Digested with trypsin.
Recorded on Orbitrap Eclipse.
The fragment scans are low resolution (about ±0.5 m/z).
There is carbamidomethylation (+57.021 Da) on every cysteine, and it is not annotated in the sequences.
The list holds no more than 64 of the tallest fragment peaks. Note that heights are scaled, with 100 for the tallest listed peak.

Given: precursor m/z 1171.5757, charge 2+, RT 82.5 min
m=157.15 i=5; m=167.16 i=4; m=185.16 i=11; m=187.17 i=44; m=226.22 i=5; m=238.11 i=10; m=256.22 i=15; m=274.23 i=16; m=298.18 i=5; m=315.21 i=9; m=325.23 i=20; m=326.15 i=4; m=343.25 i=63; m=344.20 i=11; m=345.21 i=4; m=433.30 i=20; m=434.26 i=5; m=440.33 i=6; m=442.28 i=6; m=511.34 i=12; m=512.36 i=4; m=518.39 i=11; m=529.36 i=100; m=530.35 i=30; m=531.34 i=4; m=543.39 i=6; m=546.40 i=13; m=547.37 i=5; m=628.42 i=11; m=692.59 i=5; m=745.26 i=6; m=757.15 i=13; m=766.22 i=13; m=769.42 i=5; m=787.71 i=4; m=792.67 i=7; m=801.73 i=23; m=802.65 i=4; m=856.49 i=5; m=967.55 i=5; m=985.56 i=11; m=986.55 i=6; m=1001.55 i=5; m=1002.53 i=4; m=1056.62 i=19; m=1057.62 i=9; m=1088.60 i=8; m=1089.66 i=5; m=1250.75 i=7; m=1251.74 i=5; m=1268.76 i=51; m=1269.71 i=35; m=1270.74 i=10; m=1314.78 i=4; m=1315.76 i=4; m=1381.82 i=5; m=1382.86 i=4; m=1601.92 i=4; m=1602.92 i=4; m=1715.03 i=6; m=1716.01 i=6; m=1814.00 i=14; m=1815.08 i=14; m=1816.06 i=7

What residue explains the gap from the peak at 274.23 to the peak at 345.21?
The gap amounts to 70.98; the matching residue is alanine (A) at residue mass 71.04.

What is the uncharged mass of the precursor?
2341.137 Da, found by subtracting 1.00728 from the m/z and multiplying the difference by 2.

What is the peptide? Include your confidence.
FGIDIPKDDSPESEALVPSASPA [very high]

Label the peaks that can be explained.
187.17 [y2] | 256.22 [y3-H2O] | 274.23 [y3] | 345.21 [y4] | 433.30 [b4] | 434.26 [b4+i] | 511.34 [y6-H2O] | 518.39 [a5] | 529.36 [y6] | 530.35 [y6+i] | 546.40 [b5] | 547.37 [b5+i] | 628.42 [y7] | 757.15 [b14-H2O(2+)] | 766.22 [b14(2+)] | 801.73 [b15(2+)] | 1001.55 [b9] | 1002.53 [b9+i] | 1088.60 [b10] | 1089.66 [b10+i] | 1314.78 [b12] | 1315.76 [b12+i] | 1601.92 [b15] | 1602.92 [b15+i] | 1715.03 [b16] | 1716.01 [b16+i] | 1814.00 [b17] | 1815.08 [b17+i]

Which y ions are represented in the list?
y2, y3, y4, y6 and y7.